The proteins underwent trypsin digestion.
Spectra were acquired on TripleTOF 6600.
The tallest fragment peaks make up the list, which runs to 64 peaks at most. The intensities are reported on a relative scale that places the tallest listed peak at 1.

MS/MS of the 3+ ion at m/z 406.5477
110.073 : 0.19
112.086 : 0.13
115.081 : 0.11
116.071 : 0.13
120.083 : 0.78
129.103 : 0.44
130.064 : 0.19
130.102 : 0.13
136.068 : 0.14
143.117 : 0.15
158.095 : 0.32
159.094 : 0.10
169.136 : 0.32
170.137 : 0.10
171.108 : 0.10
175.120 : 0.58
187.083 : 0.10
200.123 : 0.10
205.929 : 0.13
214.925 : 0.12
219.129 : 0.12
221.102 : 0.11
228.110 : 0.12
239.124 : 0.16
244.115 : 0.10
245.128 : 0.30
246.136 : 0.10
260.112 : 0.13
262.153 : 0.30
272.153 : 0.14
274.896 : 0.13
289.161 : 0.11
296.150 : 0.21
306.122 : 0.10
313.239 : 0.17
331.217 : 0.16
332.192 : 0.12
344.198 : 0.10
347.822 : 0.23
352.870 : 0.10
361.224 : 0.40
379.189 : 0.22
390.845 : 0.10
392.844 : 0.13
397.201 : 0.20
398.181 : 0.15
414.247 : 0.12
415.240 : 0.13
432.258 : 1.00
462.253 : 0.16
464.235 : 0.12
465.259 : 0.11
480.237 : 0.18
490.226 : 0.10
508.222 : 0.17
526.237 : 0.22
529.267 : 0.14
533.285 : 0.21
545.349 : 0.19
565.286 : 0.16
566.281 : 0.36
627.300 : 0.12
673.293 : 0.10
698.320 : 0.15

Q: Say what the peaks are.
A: {"y1": 175.120, "y2": 262.153, "y3": 361.224, "y4": 432.258, "y5": 545.349, "b5": 526.237, "b6": 673.293, "y1-NH3": 158.095, "y2-NH3": 245.128, "y3-NH3": 344.198, "y4-H2O": 414.247, "y4-NH3": 415.240, "b5-H2O": 508.222, "imm(H)": 110.073, "imm(R-NH3)": 112.086, "imm(F)": 120.083}

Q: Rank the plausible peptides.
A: {"GTHTEFIAVSR": "confident"}

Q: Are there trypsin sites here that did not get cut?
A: No missed cleavages.

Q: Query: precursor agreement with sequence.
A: Calculated m/z 406.5473 implies an error of +1.0 ppm.

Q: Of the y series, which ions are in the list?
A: y1, y2, y3, y4 and y5.